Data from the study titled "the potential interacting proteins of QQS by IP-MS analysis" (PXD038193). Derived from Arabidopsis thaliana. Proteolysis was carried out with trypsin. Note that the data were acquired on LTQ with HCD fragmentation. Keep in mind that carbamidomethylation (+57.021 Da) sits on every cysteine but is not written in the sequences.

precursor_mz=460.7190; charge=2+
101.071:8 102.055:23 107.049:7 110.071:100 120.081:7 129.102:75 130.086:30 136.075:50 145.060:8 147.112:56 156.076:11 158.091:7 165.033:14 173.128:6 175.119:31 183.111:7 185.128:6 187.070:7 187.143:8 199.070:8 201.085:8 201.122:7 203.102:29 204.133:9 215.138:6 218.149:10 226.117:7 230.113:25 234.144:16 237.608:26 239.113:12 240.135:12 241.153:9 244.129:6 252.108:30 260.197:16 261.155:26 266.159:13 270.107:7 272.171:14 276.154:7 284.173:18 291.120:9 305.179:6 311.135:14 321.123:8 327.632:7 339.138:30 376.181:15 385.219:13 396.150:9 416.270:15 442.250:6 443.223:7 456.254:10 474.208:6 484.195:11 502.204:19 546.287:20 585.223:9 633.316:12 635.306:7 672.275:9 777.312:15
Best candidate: EGTSGIDNK, almost certain
Mods: none; Molecular formula: C36H61N11O17; Mass error: -1.3 ppm; Matched intensity: 27%; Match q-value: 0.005; Measured neutral mass: 919.423 Da; Specificity: one end was not made by the enzyme
Identified fragments:
101.071 8 ?
102.055 23 a1
107.049 7 ?
110.071 100 ?
120.081 7 ?
129.102 75 y1-H2O
130.086 30 y1-NH3
136.075 50 ?
145.060 8 ?
147.112 56 y1
156.076 11 ?
158.091 7 ?
165.033 14 ?
173.128 6 ?
175.119 31 ?
183.111 7 ?
185.128 6 ?
187.070 7 b2
187.143 8 ?
199.070 8 ?
201.085 8 ?
201.122 7 ?
203.102 29 ?
204.133 9 ?
215.138 6 ?
218.149 10 ?
226.117 7 ?
230.113 25 ?
234.144 16 ?
237.608 26 ?
239.113 12 ?
240.135 12 ?
241.153 9 ?
244.129 6 y2-NH3
252.108 30 ?
260.197 16 ?
261.155 26 y2
266.159 13 ?
270.107 7 b3-H2O
272.171 14 ?
276.154 7 ?
284.173 18 ?
291.120 9 ?
305.179 6 ?
311.135 14 ?
321.123 8 ?
327.632 7 ?
339.138 30 ?
376.181 15 y3
385.219 13 ?
396.150 9 ?
416.270 15 ?
442.250 6 ?
443.223 7 ?
456.254 10 ?
474.208 6 ?
484.195 11 ?
502.204 19 ?
546.287 20 y5
585.223 9 ?
633.316 12 y6
635.306 7 ?
672.275 9 ?
777.312 15 ?